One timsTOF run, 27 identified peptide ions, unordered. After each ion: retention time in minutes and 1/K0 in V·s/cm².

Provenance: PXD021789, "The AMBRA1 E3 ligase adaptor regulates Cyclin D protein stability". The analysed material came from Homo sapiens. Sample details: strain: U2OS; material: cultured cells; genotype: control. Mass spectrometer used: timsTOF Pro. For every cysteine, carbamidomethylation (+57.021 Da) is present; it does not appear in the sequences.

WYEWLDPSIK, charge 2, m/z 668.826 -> 1/K0 0.972, RT 26.4 min
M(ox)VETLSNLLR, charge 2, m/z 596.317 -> 1/K0 0.924, RT 21.7 min
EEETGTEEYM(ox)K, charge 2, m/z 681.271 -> 1/K0 0.935, RT 3.2 min
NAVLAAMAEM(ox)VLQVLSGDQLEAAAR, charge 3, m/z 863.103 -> 1/K0 1.115, RT 47.0 min
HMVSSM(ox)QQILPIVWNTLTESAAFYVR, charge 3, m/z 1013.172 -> 1/K0 1.047, RT 44.0 min
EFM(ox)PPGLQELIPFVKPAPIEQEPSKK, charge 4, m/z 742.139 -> 1/K0 1.018, RT 31.8 min
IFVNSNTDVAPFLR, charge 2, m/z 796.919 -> 1/K0 1.064, RT 25.3 min
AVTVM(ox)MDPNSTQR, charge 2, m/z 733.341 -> 1/K0 0.995, RT 11.2 min
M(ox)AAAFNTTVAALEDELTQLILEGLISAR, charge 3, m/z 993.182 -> 1/K0 1.160, RT 47.1 min
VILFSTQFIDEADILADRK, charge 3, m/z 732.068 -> 1/K0 0.984, RT 40.7 min
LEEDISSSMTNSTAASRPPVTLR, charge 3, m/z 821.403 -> 1/K0 0.999, RT 19.2 min
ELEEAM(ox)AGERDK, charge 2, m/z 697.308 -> 1/K0 0.984, RT 2.2 min
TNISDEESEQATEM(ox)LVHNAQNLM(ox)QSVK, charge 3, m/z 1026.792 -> 1/K0 1.064, RT 24.7 min
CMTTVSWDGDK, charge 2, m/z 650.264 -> 1/K0 0.937, RT 14.2 min
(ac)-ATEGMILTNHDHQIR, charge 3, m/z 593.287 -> 1/K0 0.885, RT 16.8 min
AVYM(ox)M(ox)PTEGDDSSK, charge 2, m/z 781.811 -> 1/K0 1.011, RT 6.9 min
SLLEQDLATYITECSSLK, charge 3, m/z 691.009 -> 1/K0 0.942, RT 32.3 min
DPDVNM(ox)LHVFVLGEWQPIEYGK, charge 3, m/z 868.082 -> 1/K0 0.988, RT 32.7 min
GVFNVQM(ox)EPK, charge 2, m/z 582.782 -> 1/K0 0.901, RT 13.1 min
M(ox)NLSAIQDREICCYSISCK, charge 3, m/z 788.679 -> 1/K0 0.942, RT 18.7 min
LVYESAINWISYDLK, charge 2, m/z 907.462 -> 1/K0 1.128, RT 32.2 min
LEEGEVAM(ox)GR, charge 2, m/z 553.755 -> 1/K0 0.882, RT 6.0 min
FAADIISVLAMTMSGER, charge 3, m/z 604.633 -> 1/K0 0.943, RT 40.2 min
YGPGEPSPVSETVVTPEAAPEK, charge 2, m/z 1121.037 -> 1/K0 1.251, RT 18.7 min
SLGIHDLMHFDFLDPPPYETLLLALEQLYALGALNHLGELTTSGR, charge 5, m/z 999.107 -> 1/K0 1.196, RT 47.0 min
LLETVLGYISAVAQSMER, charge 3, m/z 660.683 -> 1/K0 0.959, RT 44.3 min
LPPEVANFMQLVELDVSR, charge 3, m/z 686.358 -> 1/K0 0.935, RT 40.7 min